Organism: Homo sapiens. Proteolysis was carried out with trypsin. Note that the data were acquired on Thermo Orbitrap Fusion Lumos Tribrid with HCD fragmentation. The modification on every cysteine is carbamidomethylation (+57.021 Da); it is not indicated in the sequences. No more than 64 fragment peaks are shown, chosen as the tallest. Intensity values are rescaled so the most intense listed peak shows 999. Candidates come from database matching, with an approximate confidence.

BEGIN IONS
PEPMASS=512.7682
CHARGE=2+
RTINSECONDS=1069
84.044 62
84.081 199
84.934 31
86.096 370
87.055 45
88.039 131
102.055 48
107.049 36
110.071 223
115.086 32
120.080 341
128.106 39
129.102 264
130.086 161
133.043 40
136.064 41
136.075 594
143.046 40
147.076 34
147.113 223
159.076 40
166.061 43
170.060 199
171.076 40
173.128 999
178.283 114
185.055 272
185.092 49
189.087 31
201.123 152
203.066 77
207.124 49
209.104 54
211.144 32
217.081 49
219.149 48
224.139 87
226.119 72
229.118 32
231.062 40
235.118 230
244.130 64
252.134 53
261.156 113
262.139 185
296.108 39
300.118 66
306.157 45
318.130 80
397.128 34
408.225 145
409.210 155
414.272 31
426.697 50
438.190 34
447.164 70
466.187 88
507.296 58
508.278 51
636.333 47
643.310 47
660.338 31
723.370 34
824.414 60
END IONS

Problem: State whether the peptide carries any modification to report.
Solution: No modifications to list.

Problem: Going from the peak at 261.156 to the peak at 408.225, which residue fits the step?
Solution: The distance between the peaks is 147.069, which fits the residue mass of phenylalanine (F), 147.068.

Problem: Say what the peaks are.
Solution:
- 84.044: immonium E-H2O
- 84.081: immonium K-NH3
- 86.096: immonium L/I
- 87.055: immonium N
- 102.055: immonium E
- 120.080: immonium F
- 129.102: y1-H2O
- 130.086: y1-NH3
- 147.113: y1
- 173.128: a2
- 201.123: b2
- 244.130: y2-NH3
- 261.156: y2
- 300.118: internal TSE-H2O
- 318.130: internal TSE
- 408.225: y3
- 507.296: y4
- 636.333: y5
- 723.370: y6
- 824.414: y7

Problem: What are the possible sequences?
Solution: SITSEVFNK
Est. probability: 0.99

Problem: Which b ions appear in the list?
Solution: b2.

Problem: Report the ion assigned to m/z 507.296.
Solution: At m/z 507.296: y4, corresponding to the last 4 residues (VFNK), charge 1+.

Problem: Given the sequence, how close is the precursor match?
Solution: Using the theoretical m/z of 512.7691, one obtains an error of -1.8 ppm.

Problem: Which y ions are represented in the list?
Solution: y1, y2, y3, y4, y5, y6 and y7.